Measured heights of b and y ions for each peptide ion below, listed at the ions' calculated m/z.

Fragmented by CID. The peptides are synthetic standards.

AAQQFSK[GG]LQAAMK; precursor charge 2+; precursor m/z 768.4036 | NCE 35
1) {271.1401, 80} b3
2) {278.1533, 130} y2
3) {331.1887, 10} y6 2+
4) {349.1904, 220} y3
5) {399.1987, 100} b4
6) {420.2275, 390} y4
7) {438.2221, 10} b7 2+
8) {494.7642, 20} b8 2+
9) {495.7737, 40} y8 2+
10) {546.2671, 220} b5
11) {548.2861, 420} y5
12) {558.7935, 30} b9 2+
13) {569.3079, 70} y9 2+
14) {594.3120, 40} b10 2+
15) {629.8306, 300} b11 2+
16) {633.2991, 160} b6
17) {661.3702, 559} y6
18) {695.3508, 100} b12 2+
19) {697.3665, 230} y11 2+
20) {732.8850, 210} y12 2+
21) {875.4370, 160} b7
22) {903.5081, 290} y7
23) {988.5211, 260} b8
24) {990.5401, 999} y8
25) {1116.5796, 270} b9
26) {1137.6085, 629} y9
27) {1187.6167, 210} b10
28) {1258.6538, 200} b11
29) {1265.6671, 190} y10
30) {1389.6943, 170} b12
31) {1393.7256, 10} y11

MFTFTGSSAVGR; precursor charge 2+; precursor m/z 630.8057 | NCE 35
1) {232.1404, 224} y2
2) {279.1162, 258} b2
3) {288.6586, 52} y6 2+
4) {331.2088, 172} y3
5) {367.6932, 17} y8 2+
6) {380.1638, 258} b3
7) {402.2459, 276} y4
8) {441.2274, 52} y9 2+
9) {489.2780, 276} y5
10) {491.7513, 190} y10 2+
11) {527.2322, 155} b4
12) {565.2855, 172} y11 2+
13) {576.3100, 293} y6
14) {685.3014, 86} b6
15) {734.3792, 896} y8
16) {772.3334, 138} b7
17) {859.3655, 103} b8
18) {881.4476, 637} y9
19) {930.4026, 155} b9
20) {982.4952, 999} y10
21) {1029.4709, 258} b10
22) {1086.4924, 121} b11
23) {1129.5636, 52} y11

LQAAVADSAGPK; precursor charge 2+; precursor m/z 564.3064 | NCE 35
1) {242.1499, 310} b2
2) {301.1870, 30} y3
3) {313.1870, 150} b3
4) {372.2242, 20} y4
5) {384.2242, 110} b4
6) {459.2562, 30} y5
7) {483.2926, 200} b5
8) {507.7644, 50} y11 2+
9) {554.3297, 60} b6
10) {574.2831, 120} y6
11) {645.3203, 529} y7
12) {669.3566, 20} b7
13) {744.3887, 320} y8
14) {815.4258, 290} y9
15) {827.4258, 30} b9
16) {886.4629, 999} y10

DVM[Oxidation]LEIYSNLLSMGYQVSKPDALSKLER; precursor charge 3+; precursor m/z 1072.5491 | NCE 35
1) {362.1380, 40} b3
2) {475.2221, 50} b4
3) {514.7904, 20} y9 2+
4) {578.8379, 20} y10 2+
5) {604.2647, 130} b5
6) {622.3539, 40} y11 2+
7) {632.3726, 20} y5
8) {671.8881, 30} y12 2+
9) {717.3488, 90} b6
10) {735.9174, 20} y13 2+
11) {745.4567, 30} y6
12) {816.4938, 110} y7
13) {817.4490, 80} y14 2+
14) {845.9598, 90} y15 2+
15) {880.4121, 70} b7
16) {911.4800, 150} y16 2+
17) {931.5208, 20} y8
18) {954.9960, 240} y17 2+
19) {967.4441, 60} b8
20) {1011.5381, 270} y18 2+
21) {1028.5735, 150} y9
22) {1094.5369, 40} b19 2+
23) {1125.1016, 190} y20 2+
24) {1156.6685, 30} y10
25) {1168.6176, 400} y21 2+
26) {1194.5710, 80} b10
27) {1200.5767, 20} b21 2+
28) {1236.0953, 40} b22 2+
29) {1243.7004, 50} y11
30) {1250.1493, 999} y22 2+
31) {1292.6373, 20} b23 2+
32) {1306.6913, 659} y23 2+
33) {1307.6552, 619} b11
34) {1336.1533, 30} b24 2+
35) {1342.7689, 20} y12
36) {1371.2125, 430} y24 2+
37) {1394.6873, 30} b12
38) {1427.7546, 270} y25 2+
39) {1456.7428, 10} b26 2+
40) {1470.8275, 20} y13
41) {1501.2723, 150} y26 2+
42) {1521.2642, 60} b27 2+
43) {1550.8065, 20} y27 2+

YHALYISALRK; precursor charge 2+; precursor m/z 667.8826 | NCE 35
1) {301.1295, 669} b2
2) {303.2139, 30} y2
3) {372.1666, 380} b3
4) {416.2980, 40} y3
5) {485.2507, 200} b4
6) {487.3351, 100} y4
7) {517.8215, 70} y9 2+
8) {574.3671, 320} y5
9) {586.3510, 230} y10 2+
10) {594.8298, 380} b10 2+
11) {648.3140, 220} b5
12) {687.4512, 330} y6
13) {761.3981, 210} b6
14) {848.4301, 60} b7
15) {850.5145, 559} y7
16) {919.4672, 40} b8
17) {963.5986, 400} y8
18) {1032.5513, 40} b9
19) {1034.6357, 999} y9
20) {1188.6523, 20} b10

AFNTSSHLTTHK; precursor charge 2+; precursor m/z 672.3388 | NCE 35
1) {219.1128, 71} b2
2) {284.1717, 143} y2
3) {333.1557, 71} b3
4) {385.2194, 214} y3
5) {412.2247, 71} y7 2+
6) {434.2034, 107} b4
7) {486.2671, 428} y4
8) {506.2645, 107} y9 2+
9) {521.2354, 36} b5
10) {563.2860, 999} y10 2+
11) {599.3511, 749} y5
12) {608.2675, 678} b6
13) {636.8202, 250} y11 2+
14) {736.4100, 285} y6
15) {745.3264, 178} b7
16) {823.4421, 642} y7
17) {858.4105, 428} b8
18) {910.4741, 642} y8
19) {959.4581, 392} b9
20) {1011.5218, 392} y9
21) {1060.5059, 214} b10
22) {1125.5647, 250} y10
23) {1197.5647, 285} b11

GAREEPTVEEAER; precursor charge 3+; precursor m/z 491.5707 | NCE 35
1) {175.1190, 20} y1
2) {304.1616, 30} y2
3) {317.1456, 30} y5 2+
4) {366.6798, 100} y6 2+
5) {371.1799, 80} b7 2+
6) {375.1987, 90} y3
7) {414.2096, 30} b4
8) {420.7141, 230} b8 2+
9) {465.7300, 50} y8 2+
10) {485.2354, 999} b9 2+
11) {504.2412, 130} y4
12) {543.2521, 40} b5
13) {549.7567, 80} b10 2+
14) {585.2753, 50} b11 2+
15) {594.7726, 20} y10 2+
16) {633.2839, 260} y5
17) {640.3049, 10} b6
18) {649.7966, 20} b12 2+
19) {672.8231, 30} y11 2+
20) {732.3522, 40} y6
21) {741.3526, 60} b7
22) {840.4210, 40} b8

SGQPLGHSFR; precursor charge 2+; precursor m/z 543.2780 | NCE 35
1) {175.1190, 10} y1
2) {273.1194, 70} b3
3) {322.1874, 30} y2
4) {358.6956, 10} y6 2+
5) {370.1721, 20} b4
6) {407.2219, 649} y7 2+
7) {409.2194, 100} y3
8) {471.2512, 20} y8 2+
9) {483.2562, 50} b5
10) {499.7620, 20} y9 2+
11) {603.2997, 250} y5
12) {677.3365, 50} b7
13) {716.3839, 70} y6
14) {764.3686, 30} b8
15) {813.4366, 999} y7
16) {911.4370, 20} b9